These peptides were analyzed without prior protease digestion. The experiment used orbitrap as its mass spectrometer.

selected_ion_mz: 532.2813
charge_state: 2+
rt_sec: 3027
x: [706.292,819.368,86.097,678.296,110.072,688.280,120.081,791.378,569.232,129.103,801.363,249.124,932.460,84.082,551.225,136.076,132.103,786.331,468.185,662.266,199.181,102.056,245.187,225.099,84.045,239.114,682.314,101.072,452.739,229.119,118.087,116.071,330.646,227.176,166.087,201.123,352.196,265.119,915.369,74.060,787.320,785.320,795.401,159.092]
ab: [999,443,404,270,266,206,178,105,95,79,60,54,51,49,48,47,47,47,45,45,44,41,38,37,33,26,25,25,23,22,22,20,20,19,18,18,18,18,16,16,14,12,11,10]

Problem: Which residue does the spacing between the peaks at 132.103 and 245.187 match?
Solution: Measured gap 113.084 versus residue mass 113.084: a match to leucine or isoleucine (L/I).

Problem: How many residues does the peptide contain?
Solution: Length: 9 residues.

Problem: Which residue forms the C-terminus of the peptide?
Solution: The residue is leucine or isoleucine (L/I).

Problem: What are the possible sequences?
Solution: HSQDTHLIL
Estimated confidence: secure, 99%

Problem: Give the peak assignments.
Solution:
132.103,y1 +L
245.187,y2 +I
225.099,b2 +HS
468.185,b4 +QD
569.232,b5 +T
706.292,b6 +H
819.368,b7 +L
932.460,b8 +I
227.176,y2-H2O
551.225,b5-H2O
688.280,b6-H2O
801.363,b7-H2O
678.296,a6
791.378,a7
239.114,TH internal
352.196,THL internal
74.060,Imm-T
84.045,Imm-Q-NH3
86.097,Imm-L/I
101.072,Imm-Q
110.072,Imm-H

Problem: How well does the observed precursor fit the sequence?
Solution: Referenced to the computed m/z of 532.2802, the error is +2.1 ppm.

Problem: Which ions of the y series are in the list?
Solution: y1 and y2.

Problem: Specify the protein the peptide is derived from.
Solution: Centrosomal protein of 170 kDa protein B (CEP170B, Q9Y4F5), residues 906 to 914.